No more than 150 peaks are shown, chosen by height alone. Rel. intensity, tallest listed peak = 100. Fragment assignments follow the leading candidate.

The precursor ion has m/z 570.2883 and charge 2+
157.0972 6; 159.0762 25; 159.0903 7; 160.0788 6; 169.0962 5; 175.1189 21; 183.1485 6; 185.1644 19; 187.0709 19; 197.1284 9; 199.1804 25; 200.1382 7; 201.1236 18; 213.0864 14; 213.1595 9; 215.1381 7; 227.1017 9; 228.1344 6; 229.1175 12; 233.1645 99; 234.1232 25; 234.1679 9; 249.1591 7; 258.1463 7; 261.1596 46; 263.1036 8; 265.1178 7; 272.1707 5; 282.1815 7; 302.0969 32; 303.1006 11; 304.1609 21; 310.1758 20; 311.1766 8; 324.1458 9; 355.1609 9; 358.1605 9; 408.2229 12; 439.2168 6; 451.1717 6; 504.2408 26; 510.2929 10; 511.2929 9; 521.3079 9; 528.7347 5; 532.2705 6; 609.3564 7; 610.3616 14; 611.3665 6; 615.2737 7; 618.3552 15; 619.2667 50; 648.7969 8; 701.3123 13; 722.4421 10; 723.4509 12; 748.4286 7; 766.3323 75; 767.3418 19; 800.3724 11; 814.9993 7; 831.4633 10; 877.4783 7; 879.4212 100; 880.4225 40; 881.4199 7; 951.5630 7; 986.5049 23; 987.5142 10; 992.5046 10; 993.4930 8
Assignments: 159.0762 -> internal DA-CO, 160.0788 -> internal DA-CO isotope, 175.1189 -> y1, 187.0709 -> internal DA, 233.1645 -> a2, 234.1679 -> a2 isotope, 261.1596 -> b2, 263.1036 -> internal FD, 304.1609 -> y2, 504.2408 -> y4, 521.3079 -> b4, 619.2667 -> y5, 766.3323 -> y6, 767.3418 -> y6 isotope, 879.4212 -> y7, 880.4225 -> y7 isotope, 881.4199 -> y7 2nd isotope, 992.5046 -> y8
What it could be:
1) FLLFDAEER	near certain
Modified residues: none; Calculated monoisotopic mass: 1138.5659 Da; Precursor mass error: -3.4 ppm; Share of listed intensity explained: 52%; Cleavages seen: 7 of 8; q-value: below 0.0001; Source protein: Phosphopantetheine adenylyltransferase (coaD, O66614); Protein's organism: Aquifex aeolicus; Measured neutral mass: 1138.562 Da

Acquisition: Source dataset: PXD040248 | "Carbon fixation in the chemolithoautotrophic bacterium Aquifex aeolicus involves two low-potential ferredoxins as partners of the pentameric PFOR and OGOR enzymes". Biological source: Aquifex aeolicus. The protein sample was treated with trypsin for digestion. These are HCD spectra acquired on Q Exactive.